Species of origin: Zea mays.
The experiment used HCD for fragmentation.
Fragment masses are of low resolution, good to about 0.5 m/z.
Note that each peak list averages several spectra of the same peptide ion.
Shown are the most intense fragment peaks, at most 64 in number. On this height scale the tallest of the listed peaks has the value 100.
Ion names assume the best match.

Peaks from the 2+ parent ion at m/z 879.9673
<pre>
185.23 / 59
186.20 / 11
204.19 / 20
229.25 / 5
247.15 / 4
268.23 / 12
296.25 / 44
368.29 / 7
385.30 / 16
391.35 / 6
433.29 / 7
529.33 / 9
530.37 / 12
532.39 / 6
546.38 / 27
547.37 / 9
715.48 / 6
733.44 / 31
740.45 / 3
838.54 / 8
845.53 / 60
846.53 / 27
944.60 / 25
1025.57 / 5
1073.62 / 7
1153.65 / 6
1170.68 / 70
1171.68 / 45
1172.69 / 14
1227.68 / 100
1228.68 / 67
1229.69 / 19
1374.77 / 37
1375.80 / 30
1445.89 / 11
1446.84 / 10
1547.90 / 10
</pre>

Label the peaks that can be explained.
185.23 [a2], 204.19 [y2], 296.25 [b3-H2O], 368.29 [b4-NH3], 385.30 [b4], 529.33 [y5-NH3], 532.39 [b5], 546.38 [y5], 547.37 [y5 13C], 715.48 [y7-NH3], 845.53 [y8], 846.53 [y8 13C], 944.60 [y9], 1073.62 [y10], 1153.65 [y11-NH3], 1170.68 [y11], 1171.68 [y11 13C], 1227.68 [y12], 1228.68 [y12 13C], 1374.77 [y13], 1375.80 [y13 13C], 1445.89 [y14], 1446.84 [y14 13C]

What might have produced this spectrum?
VITAFGPEVIGENVEGK
Assignment confidence: 0.99

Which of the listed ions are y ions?
y2, y5, y8, y9, y10, y11, y12, y13 and y14.